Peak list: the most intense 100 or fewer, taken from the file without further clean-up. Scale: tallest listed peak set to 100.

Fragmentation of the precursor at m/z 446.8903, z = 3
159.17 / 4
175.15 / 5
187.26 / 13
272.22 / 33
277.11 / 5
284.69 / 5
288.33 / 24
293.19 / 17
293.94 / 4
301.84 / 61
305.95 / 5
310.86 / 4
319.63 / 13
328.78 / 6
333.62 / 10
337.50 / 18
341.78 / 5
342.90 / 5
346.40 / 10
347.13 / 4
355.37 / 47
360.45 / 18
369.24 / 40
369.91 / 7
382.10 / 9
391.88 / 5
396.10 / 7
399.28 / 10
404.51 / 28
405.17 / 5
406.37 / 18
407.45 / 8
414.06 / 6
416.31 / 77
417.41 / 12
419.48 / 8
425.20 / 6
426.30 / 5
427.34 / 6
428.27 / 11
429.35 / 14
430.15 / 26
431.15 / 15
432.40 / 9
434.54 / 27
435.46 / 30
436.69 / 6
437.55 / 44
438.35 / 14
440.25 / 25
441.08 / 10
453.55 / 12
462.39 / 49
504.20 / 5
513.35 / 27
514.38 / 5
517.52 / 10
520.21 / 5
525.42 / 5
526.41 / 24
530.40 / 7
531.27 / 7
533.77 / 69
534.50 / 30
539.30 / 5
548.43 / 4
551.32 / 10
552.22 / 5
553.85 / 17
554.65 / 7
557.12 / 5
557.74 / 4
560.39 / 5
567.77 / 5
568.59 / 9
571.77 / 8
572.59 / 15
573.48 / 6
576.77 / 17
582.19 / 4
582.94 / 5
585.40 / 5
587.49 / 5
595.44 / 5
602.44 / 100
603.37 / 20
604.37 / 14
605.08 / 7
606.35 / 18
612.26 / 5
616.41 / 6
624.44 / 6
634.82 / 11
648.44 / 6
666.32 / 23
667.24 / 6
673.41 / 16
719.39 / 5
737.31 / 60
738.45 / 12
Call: ADNHDLAWQLR
Match confidence: very strong, 99%
Modified residues: none
Error: +1.1 ppm
Intensity explained: 39%
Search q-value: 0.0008
Order not fixed by the main ion series: A1-D2, N3-L6
Fragment assignments:
  175.15 y1 +R
  288.33 y2 +L
  416.31 y3 +Q
  602.44 y4 +W
  301.84 y4(2+)
  673.41 y5 +A
  337.50 y5(2+)
  576.77 y9(2+)
  187.26 b2 +AD
  666.32 b6
  333.62 b6(2+)
  737.31 b7 +A
  369.24 b7(2+)
  462.39 b8(2+) +W
  526.41 b9(2+) +Q
  399.28 y3-NH3
  417.41 y3 M+1
  603.37 y4 M+1
  667.24 b6 M+1
  738.45 b7 M+1

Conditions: Species listed for the study: Bathymodiolus thermophilus and Bathymodiolus azoricus. Recorded for this sample: material: gill tissue. Digestion: trypsin. Expect fragment mass errors of up to 0.5 m/z.